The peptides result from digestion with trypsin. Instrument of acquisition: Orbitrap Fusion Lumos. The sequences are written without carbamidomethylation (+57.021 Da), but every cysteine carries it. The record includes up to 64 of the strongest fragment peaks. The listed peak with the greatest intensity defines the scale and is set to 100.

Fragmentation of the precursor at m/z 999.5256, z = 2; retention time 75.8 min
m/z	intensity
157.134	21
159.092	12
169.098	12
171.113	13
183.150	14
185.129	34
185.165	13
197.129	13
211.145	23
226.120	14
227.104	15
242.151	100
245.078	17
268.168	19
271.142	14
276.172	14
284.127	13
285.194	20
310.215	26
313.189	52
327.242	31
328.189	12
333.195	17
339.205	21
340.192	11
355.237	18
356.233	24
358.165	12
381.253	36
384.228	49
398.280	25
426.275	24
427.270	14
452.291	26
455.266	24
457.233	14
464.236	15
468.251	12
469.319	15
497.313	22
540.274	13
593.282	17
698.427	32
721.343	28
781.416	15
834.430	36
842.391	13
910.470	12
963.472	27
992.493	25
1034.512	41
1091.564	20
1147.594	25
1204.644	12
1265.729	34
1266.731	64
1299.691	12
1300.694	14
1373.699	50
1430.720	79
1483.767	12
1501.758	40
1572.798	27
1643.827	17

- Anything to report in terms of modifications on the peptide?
  No, none to report.

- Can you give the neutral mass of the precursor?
  In daltons, 1997.037, from (m/z − 1.00728) × 2.

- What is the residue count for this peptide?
  19 residues in total.

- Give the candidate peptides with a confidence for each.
  ALGLAAAGPELAELQEMWK, probability 99%

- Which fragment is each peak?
  a2+	157.134
Imm-W	159.092
internal LG	171.113
b2+	185.129
internal AGP	226.120
internal PE	227.104
b3+	242.151
internal AAAG	271.142
internal GPE	284.127
internal GLAA	313.189
a4+	327.242
y2+	333.195
internal PEL	340.192
b4+	355.237
a5+	398.280
b5+	426.275
y3+	464.236
a6+	469.319
b6+	497.313
internal PELAE	540.274
y4+	593.282
y5+	721.343
y6+	834.430
y7+	963.472
y8+	1034.512
y9+	1147.594
y11+	1373.699
y12+	1430.720
y13-H2O+	1483.767
y13+	1501.758
y14+	1572.798
y15+	1643.827
Looks chimeric with: VLDEFKPLVEEPQNLVK [z=2] - b3+ 328.189, b4+ 457.233, y6+ 698.427, y11+ 1265.729, b11+ 1299.691